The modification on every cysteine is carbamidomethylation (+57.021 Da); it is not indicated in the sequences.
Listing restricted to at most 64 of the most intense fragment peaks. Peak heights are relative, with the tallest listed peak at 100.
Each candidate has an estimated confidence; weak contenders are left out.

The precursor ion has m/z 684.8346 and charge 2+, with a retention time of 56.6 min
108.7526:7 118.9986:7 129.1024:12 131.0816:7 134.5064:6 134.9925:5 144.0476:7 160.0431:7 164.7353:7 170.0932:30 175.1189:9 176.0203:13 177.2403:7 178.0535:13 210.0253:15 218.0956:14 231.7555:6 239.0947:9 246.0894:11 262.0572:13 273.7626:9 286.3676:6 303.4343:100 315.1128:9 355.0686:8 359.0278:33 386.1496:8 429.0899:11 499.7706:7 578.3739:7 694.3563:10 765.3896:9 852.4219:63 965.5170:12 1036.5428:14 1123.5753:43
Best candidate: NMSALSASTMSLR
Match confidence: confident, 99%
Alternatives: none in contention
Mods: none; Elemental formula: C54H97N17O20S2; Calculated mass: 1367.6537 Da; Mass error: +0.7 ppm; Intensity explained: 37%; Bond coverage: 7 of 12; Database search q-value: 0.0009; Protein's organism: Drosophila virilis; Neutral mass: 1367.655 Da
What each peak is: y1 (175.1189); a2 (218.0956); b2 (246.0894); b3-H2O (315.1128); b4-H2O (386.1496); y6 (694.3563); y7 (765.3896); y8 (852.4219); y9 (965.5170); y10 (1036.5428); y11 (1123.5753)

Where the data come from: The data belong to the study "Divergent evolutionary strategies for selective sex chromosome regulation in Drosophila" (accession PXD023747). Organism: Drosophila virilis. The study asks how the dosage compensation complex selects X-chromosome binding sites in Drosophila virilis compared with D. melanogaster. FLAG-tagged virilis MSL2 was affinity-purified and its interacting proteins identified by label-free mass spectrometry against FLAG-only control pull-downs, with 4 biological replicates each. Experimental condition: treatment: FLAG-only control pull-down; extract: anti-FLAG affinity purification, on-bead tryptic digest. The proteins had been digested by trypsin. Spectra were recorded on Q Exactive HF using HCD fragmentation.